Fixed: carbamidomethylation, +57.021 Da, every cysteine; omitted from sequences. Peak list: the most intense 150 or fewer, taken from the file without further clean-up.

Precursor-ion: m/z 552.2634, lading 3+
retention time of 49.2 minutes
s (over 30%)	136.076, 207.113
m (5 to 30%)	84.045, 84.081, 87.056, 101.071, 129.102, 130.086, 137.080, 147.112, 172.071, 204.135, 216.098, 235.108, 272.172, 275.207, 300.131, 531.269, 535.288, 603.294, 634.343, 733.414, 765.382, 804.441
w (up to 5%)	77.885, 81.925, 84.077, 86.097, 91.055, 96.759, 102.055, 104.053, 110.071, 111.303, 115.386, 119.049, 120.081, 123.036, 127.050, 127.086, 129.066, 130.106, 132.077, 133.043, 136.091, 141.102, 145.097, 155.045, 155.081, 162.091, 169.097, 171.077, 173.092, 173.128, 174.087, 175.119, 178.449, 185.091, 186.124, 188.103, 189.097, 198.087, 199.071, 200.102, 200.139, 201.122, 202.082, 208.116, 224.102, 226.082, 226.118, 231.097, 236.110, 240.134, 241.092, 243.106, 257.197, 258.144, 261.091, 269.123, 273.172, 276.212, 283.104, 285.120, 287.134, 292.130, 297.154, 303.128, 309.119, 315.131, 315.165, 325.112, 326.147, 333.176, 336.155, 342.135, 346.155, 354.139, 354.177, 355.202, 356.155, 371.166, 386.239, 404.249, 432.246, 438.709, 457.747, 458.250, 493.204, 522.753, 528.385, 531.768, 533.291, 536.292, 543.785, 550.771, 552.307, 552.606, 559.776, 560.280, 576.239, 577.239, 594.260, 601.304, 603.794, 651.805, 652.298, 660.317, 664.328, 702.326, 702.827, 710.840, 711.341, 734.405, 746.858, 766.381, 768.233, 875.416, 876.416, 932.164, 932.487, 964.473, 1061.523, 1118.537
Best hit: YATNSGPAQTEMEKK (confidence 99%)
Modifications: none
Calculated monoisotopic mass: 1653.7668 Da
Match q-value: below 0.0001
From protein: Syntaxin-binding protein 1 (TRIADDRAFT_20443, B3RPC7)
Residues: 256-270
Measured neutral mass: 1653.768 Da
Ion assignments: 136.08 = imm(Y); 207.11 = a2; 129.10 = y1-H2O; 235.11 = b2; 101.07 = imm(Q); 84.08 = imm(K-NH3); 147.11 = y1; 84.05 = imm(E-H2O); 275.21 = y2; 765.38 = y6; 216.10 = int(TN); 603.29 = y11 2+; 130.09 = y1-NH3; 137.08 = imm(Y) M+1; 531.27 = y9 2+; 87.06 = imm(N); 535.29 = y4; 202.08 = int(NS); 155.08 = int(GP); 559.78 = y10 2+; 240.13 = int(EK-H2O); 173.09 = int(AT); 603.79 = y11 2+ M+1; 297.15 = int(PAQ); 664.33 = y5; 102.06 = imm(E); 766.38 = y6 M+1; 576.24 = b6-H2O; 710.84 = y13 2+; 876.42 = y7-NH3; 1061.52 = y9; 660.32 = y12 2+; 208.12 = a2 M+1; 104.05 = imm(M); 141.10 = int(PA-CO); 577.24 = b6-H2O M+1; 236.11 = b2 M+1; 303.13 = int(TNS); 285.12 = int(TNS-H2O); 386.24 = y3-H2O; 336.16 = b3; 404.25 = y3; 127.09 = int(GP-CO); 269.12 = int(ATN-H2O); 531.77 = y9 2+ M+1; 231.10 = int(TE); 145.10 = int(AT-CO); 200.10 = int(AQ); 226.12 = int(GPA); 438.71 = y7-NH3 2+; 702.83 = y13-NH3 2+ M+1; 261.09 = int(EM); 188.10 = int(TN-CO); 198.09 = int(TN-H2O); 169.10 = int(PA); 711.34 = y13 2+ M+1; 702.33 = y13-NH3 2+; 536.29 = y4 M+1; 560.28 = y10 2+ M+1; 964.47 = y8; 258.14 = int(EK); 356.16 = int(NSGP); 354.18 = int(GPAQ); 1118.54 = y10; 257.20 = y2-H2O; 875.42 = y7-H2O; 522.75 = y9-NH3 2+; 287.13 = int(ATN); 174.09 = int(NS-CO); 276.21 = y2 M+1; 651.81 = y12-NH3 2+; 130.11 = y1-H2O M+1

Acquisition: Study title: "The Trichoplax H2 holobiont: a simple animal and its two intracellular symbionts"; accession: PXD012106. The sample derives from Trichoplax sp. H2. The digesting enzyme was trypsin. Precursors were fragmented using HCD; instrument: Q Exactive.